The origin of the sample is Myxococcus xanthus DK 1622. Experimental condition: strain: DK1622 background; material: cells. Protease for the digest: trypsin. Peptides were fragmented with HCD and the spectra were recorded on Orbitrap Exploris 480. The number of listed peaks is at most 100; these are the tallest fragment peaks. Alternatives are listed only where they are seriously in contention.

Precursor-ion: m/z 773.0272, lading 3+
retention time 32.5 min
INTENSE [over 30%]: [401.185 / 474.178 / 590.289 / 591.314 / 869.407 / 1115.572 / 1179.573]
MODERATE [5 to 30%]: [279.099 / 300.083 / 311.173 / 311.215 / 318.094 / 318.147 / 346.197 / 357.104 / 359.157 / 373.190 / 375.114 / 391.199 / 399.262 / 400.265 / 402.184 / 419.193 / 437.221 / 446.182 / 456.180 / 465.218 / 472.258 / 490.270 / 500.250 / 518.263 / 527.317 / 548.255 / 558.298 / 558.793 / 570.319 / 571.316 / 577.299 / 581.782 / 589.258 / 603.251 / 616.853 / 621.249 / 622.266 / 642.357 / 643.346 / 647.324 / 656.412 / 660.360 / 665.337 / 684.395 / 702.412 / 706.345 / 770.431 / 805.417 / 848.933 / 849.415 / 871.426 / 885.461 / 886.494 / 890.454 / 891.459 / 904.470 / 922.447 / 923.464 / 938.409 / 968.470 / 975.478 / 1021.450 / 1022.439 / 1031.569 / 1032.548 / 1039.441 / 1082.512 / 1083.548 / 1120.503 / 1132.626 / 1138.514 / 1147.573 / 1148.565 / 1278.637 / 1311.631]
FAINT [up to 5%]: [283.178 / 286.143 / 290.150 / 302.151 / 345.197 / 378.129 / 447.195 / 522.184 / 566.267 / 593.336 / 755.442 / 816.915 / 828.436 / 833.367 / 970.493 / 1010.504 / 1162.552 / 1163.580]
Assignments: 591.314 -> y5; 706.345 -> y6 +D; 869.407 -> y7 +Y; 968.470 -> y8 +V; 1082.512 -> y9 +N; 1179.573 -> y10 +P; 590.289 -> y10²⁺; 1278.637 -> y11 +V; 848.933 -> y15²⁺; 922.447 -> y16²⁺ +F; 318.094 -> b3 +DDS; 375.114 -> b4 +G; 474.178 -> b5 +V; 621.249 -> b6 +F; 1039.441 -> b10; 1138.514 -> b11 +V; 527.317 -> y5-CH4SO; 1115.572 -> y10-CH4SO; 1162.552 -> y10-NH3; 581.782 -> y10-NH3²⁺; 816.915 -> y15-CH4SO²⁺; 890.454 -> y16-CH4SO²⁺; 300.083 -> b3-H2O; 357.104 -> b4-H2O; 456.180 -> b5-H2O; 603.251 -> b6-H2O; 1120.503 -> b11-H2O; 279.099 -> int YD; 302.151 -> int FPG; 311.173 -> int VPN; 318.147 -> int PGY; 359.157 -> int DSGV; 391.199 -> int SGVF; 419.193 -> int PGYT; 518.263 -> int PGYTV; 589.258 -> int PNVYD
Best match: DDSGVFPGYTVPNVYDPM[+15.9949]ISK
Certainty: 0.99
Molecular formula: C104H153N23O35S
Precursor mass error: -1.0 ppm
Backbone bonds with an ion: 11 of 20
Protein match: Propionyl-CoA carboxylase, alpha subunit (pccA, Q1DDA2)
Organism: Myxococcus xanthus
Order taken from the database: D1-S3, P7-T10, P17-K21